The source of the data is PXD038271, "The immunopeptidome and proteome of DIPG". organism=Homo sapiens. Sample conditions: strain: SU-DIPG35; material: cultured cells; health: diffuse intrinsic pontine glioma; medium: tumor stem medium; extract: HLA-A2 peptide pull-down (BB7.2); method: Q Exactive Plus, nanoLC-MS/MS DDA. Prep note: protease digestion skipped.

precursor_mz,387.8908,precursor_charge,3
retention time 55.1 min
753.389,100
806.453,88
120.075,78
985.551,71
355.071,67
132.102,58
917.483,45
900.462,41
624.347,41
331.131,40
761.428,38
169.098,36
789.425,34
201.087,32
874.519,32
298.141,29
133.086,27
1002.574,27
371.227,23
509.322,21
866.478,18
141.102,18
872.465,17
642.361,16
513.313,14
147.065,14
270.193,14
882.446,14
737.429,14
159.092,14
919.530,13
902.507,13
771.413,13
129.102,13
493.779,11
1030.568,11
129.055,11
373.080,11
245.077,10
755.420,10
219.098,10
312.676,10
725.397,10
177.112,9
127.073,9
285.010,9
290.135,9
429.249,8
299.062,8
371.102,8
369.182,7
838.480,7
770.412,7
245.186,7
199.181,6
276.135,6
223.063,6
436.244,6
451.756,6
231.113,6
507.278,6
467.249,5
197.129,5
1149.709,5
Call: RIKDEFQLL (prob. 99%)
Chemical formula: C53H88N14O15
Calculated monoisotopic mass: 1160.6554 Da
Intensity explained: 27%
Bonds covered: 6 of 8
Protein's organism: Homo sapiens
Residues the ladder does not order: R1-I2, K3-D4
Ion assignments: 132.10 (y1), 245.19 (y2), 270.19 (b2), 312.68 (b5-H2O²⁺), 507.28 (b8-NH3²⁺), 513.31 (b4), 624.35 (b5-H2O), 642.36 (b5), 761.43 (a6), 771.41 (b6-H2O), 789.43 (b6), 900.46 (b7-NH3), 917.48 (b7), 1002.57 (a8), 1030.57 (b8)